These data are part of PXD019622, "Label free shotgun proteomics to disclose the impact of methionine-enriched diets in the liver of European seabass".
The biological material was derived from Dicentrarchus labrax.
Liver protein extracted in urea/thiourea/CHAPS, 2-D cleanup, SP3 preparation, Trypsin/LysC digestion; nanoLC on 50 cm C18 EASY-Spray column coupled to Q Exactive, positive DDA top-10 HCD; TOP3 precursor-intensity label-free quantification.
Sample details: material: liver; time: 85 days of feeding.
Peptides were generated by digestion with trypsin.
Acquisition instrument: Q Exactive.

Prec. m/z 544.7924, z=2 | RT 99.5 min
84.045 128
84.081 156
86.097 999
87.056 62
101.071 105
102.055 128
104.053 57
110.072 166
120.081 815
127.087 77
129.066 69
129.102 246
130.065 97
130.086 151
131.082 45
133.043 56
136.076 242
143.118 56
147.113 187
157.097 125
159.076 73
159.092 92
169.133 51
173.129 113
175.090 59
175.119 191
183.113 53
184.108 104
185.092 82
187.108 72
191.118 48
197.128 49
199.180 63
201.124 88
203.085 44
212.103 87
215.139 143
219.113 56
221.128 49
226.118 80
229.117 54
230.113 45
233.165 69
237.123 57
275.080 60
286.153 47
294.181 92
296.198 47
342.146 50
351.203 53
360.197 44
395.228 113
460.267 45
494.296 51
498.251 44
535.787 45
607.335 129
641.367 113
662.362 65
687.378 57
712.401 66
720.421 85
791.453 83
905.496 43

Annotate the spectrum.
147.113 y1; 294.181 y2; 395.228 y3; 494.296 y4; 641.367 y5; 712.401 y6; 230.113 b2; 129.102 y1-H2O; 130.086 y1-NH3; 212.103 b2-H2O; 101.071 a1; 535.787 precursor-H2O 2+; 84.045 immonium Q-NH3; 84.081 immonium K-NH3; 120.081 immonium F

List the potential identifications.
QTFAFVTFK (high)

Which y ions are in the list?
y1, y2, y3, y4, y5 and y6.

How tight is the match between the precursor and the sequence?
Error in ppm: 0.0 (calculated m/z 544.7924).